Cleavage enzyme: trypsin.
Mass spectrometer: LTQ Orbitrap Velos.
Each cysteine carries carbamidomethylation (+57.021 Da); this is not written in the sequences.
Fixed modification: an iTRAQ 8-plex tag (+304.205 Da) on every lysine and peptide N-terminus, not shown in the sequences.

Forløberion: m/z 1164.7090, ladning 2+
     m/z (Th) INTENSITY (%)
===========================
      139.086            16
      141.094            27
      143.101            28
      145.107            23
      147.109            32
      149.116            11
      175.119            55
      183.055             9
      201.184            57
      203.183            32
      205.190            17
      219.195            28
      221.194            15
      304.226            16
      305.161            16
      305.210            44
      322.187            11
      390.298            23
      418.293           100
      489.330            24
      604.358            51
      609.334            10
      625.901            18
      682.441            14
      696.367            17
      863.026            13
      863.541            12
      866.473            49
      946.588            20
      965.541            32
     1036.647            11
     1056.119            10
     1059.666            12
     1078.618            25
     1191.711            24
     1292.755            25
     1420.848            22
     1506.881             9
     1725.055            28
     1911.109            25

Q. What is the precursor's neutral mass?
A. Using (m/z − 1.00728) × 2, the mass is 2327.403 Da.

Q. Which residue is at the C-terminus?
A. Arginine (R)

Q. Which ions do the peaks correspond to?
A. 175.12 is y1, 322.19 is y2, 609.33 is y5, 696.37 is y6, 866.47 is y8, 965.54 is y9, 1078.62 is y10, 1191.71 is y11, 1292.76 is y12, 1725.06 is y13, 863.03 is y13++, 1911.11 is y15, 418.29 is b1, 489.33 is b2, 604.36 is b3, 1036.65 is b4, 305.16 is y2-NH3, 390.30 is a1, 305.21 is cleaved tag

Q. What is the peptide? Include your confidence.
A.
1. IADKTLLVGLSSTVFR [99%]

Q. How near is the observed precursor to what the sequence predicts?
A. A theoretical m/z of 1164.7092 puts the error at -0.1 ppm.

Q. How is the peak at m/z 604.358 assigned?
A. That peak, m/z 604.358, is b3: the first 3 residues (IAD), charge 1+.

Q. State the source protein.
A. Calcineurin-like phosphoesterase domain-containing protein (PTTT1_LOCUS41649, A0A8J9SC46), residues 163 to 178.